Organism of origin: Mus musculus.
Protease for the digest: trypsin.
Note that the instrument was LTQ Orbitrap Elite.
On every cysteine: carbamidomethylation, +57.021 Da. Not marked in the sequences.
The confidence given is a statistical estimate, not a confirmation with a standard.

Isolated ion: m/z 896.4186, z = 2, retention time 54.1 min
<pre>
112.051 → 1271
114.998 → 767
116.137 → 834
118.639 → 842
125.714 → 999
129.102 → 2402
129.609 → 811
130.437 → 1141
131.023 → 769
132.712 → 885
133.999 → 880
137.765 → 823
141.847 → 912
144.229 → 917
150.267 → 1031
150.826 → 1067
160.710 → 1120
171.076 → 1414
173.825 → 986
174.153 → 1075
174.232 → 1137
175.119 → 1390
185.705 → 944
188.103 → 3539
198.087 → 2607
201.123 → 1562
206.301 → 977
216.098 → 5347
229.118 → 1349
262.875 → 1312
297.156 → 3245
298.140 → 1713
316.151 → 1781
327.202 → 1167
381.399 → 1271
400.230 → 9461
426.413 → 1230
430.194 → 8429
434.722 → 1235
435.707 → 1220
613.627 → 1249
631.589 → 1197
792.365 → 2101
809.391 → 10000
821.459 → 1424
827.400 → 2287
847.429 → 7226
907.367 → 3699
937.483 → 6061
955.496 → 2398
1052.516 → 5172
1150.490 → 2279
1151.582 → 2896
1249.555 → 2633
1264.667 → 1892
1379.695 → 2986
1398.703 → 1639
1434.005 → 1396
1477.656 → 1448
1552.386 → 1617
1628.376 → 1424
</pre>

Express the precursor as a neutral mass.
Neutral mass = 2 × (m/z − 1.00728) = 1790.823 Da.

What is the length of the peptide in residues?
It has 15 residues.

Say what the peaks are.
175.119 [y1], 400.230 [y3], 907.367 [y7], 1150.490 [y9], 1249.555 [y10], 1477.656 [y12], 216.098 [b2], 430.194 [b4], 809.391 [y7-98], 937.483 [y8-98], 1052.516 [y9-98], 1151.582 [y10-98], 1264.667 [y11-98], 1379.695 [y12-98], 198.087 [b2-18], 297.156 [b3-18], 298.140 [b3-17], 434.722 [b8-17^2+], 188.103 [a2], 847.429 [precursor-98^2+], 201.123 [internal-TV], 229.118 [internal-DI], 316.151 [internal-TVD]

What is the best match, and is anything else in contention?
NTVDIVDKPENS(ph)PQR
Conf.: high

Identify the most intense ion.
The ion observed at m/z 809.391 is y7-98. It represents the last 7 residues (PENSPQR), charge 1+ after loss of phosphoric acid.